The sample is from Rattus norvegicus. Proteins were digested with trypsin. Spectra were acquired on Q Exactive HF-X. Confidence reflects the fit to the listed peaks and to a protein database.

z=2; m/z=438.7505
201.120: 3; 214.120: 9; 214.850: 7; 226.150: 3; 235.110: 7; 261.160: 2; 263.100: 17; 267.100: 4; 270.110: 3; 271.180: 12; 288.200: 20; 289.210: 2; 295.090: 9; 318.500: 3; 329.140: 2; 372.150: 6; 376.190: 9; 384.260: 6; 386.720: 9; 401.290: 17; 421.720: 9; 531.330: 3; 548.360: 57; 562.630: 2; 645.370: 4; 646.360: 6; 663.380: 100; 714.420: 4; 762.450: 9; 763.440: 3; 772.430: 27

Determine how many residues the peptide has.
Peptide length = 7 residues.

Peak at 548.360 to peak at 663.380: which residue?
gap=115.020; residue=aspartate (D); residue mass=115.027

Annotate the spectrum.
288.200 is y2 +LR, 401.290 is y3 +L, 548.360 is y4 +F, 663.380 is y5 +D, 762.450 is y6 +V, 214.120 is b2 +NV, 329.140 is b3 +D, 271.180 is y2-NH3, 384.260 is y3-NH3, 531.330 is y4-NH3, 645.370 is y5-H2O, 646.360 is y5-NH3, 261.160 is FL internal, 263.100 is DF internal

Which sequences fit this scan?
NVDFLLR
Probability correct: 0.99